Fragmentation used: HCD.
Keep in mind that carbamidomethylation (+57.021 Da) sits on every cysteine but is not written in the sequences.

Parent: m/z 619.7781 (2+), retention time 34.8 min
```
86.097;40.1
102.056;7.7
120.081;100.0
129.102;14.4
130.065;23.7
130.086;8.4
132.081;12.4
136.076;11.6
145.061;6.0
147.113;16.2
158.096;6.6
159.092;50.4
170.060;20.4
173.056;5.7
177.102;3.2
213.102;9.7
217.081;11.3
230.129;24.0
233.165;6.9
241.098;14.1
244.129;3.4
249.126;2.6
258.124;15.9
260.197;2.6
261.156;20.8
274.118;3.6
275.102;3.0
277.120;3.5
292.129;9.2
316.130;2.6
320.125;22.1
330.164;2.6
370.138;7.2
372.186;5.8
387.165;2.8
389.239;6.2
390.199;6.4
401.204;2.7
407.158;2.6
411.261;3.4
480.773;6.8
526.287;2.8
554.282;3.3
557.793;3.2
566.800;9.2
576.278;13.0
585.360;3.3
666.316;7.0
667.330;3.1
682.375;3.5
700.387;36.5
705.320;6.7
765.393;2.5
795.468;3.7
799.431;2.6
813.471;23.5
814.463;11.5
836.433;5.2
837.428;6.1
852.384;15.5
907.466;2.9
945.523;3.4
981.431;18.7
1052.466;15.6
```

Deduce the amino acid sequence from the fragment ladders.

The neutral mass calculated from the precursor m/z 619.7781 and charge 2+ is 1237.542 Da.

y series, reading in from the C-terminus, initial value water plus a proton (19.018):
y1 147.113: +128.095 = K
y2 261.156: +114.043 = N
y3 390.199: +129.043 = E
y4 576.278: +186.079 = W
y5 705.320: +129.042 = E
y6 852.384: +147.064 = F
y7 981.431: +129.047 = E
y8 1052.466: +71.035 = A
From the last y ion to the whole peptide (MH+): 186.08 = W

b ions in order from the N-terminus, measured from a proton (1.007):
b2 258.124: +257.117 = a gap that could be A + W, or E + Q
b3 387.165: +129.041 = E

The matched sequence, WAEFEWENK, has a theoretical mass of 1237.540 Da.

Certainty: secure, 99%
Peak assignments:
147.113	y1
261.156	y2
390.199	y3
576.278	y4
705.320	y5
852.384	y6
981.431	y7
1052.466	y8
258.124	b2
387.165	b3
129.102	y1-H2O
130.086	y1-NH3
244.129	y2-NH3
372.186	y3-H2O
230.129	a2
277.120	int(EF)
316.130	int(EW)
102.056	immonium E
120.081	immonium F
159.092	immonium W